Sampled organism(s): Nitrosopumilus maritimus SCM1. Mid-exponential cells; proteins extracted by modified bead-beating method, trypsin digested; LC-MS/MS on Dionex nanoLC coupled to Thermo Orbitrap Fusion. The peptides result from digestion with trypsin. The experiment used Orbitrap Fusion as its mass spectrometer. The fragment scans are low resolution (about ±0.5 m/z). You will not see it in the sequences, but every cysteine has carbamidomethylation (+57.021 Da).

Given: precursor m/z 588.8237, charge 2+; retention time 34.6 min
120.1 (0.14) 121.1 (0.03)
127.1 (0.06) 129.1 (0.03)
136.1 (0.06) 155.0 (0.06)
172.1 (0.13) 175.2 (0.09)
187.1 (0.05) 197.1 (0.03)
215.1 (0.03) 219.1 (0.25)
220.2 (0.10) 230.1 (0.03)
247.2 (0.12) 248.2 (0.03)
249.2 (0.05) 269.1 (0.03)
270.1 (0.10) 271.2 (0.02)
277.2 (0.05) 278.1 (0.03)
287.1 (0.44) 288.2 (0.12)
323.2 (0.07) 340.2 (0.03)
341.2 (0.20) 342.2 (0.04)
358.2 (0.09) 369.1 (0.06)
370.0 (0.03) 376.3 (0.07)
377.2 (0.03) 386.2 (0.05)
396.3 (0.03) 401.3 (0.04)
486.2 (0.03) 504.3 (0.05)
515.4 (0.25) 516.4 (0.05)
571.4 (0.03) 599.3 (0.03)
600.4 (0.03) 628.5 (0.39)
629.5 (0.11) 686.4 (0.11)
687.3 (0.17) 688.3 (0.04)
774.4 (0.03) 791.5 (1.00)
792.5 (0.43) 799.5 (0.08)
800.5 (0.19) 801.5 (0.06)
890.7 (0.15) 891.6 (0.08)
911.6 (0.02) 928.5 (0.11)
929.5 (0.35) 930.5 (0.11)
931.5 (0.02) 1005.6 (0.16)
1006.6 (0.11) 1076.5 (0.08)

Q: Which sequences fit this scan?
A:
#1 GNDVYLNLLR, 0.99

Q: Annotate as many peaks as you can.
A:
- 175.2: y_1
- 401.3: y_3
- 515.4: y_4
- 628.5: y_5
- 791.5: y_6
- 396.3: y_6^2+
- 890.7: y_7
- 1005.6: y_8
- 172.1: b_2
- 287.1: b_3
- 386.2: b_4
- 774.4: y_6-NH3
- 155.0: b_2-NH3
- 269.1: b_3-H2O
- 270.1: b_3-NH3
- 369.1: b_4-NH3
- 358.2: a_4
- 136.1: Imm-Y
- 516.4: y_4 isotope
- 629.5: y_5 isotope
- 792.5: y_6 isotope
- 891.6: y_7 isotope
- 1006.6: y_8 isotope

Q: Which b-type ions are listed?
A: b2, b3 and b4.